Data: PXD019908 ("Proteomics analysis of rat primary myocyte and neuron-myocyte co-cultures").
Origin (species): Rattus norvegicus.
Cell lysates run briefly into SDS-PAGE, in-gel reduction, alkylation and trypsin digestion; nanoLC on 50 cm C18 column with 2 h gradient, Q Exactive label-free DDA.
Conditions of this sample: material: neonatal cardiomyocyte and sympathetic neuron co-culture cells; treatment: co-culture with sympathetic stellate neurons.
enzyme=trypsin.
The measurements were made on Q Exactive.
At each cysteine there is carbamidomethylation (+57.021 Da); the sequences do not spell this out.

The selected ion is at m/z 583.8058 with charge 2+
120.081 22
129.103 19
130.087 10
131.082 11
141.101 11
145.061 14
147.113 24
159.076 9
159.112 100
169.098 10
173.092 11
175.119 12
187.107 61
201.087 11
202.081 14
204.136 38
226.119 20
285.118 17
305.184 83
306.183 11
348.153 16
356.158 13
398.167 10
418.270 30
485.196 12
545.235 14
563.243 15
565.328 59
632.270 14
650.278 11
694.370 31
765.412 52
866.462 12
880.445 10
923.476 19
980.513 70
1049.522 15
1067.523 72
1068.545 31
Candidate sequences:
  VSGGTAEFITGK (99%)
Modifications: none
Elemental formula: C51H83N13O18
Theoretical neutral mass: 1165.5979 Da
Matched intensity: 82%
Bonds covered: 11 of 11
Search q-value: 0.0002
Measured neutral mass: 1165.597 Da
Residues the ladder does not order: none
Peak labels: 120.081 -> Imm-F, 129.103 -> y_1-H2O, 130.087 -> y_1-NH3, 131.082 -> internal GT-CO, 145.061 -> internal SG, 147.113 -> y_1, 159.076 -> internal GT, 159.112 -> a_2, 169.098 -> b_2-H2O, 173.092 -> internal TA, 187.107 -> b_2, 201.087 -> internal AE, 202.081 -> internal SGG, 204.136 -> y_2, 226.119 -> b_3-H2O, 305.184 -> y_3, 348.153 -> internal AEF, 418.270 -> y_4, 565.328 -> y_5, 694.370 -> y_6, 765.412 -> y_7, 866.462 -> y_8, 923.476 -> y_9, 980.513 -> y_10, 1049.522 -> y_11-H2O, 1067.523 -> y_11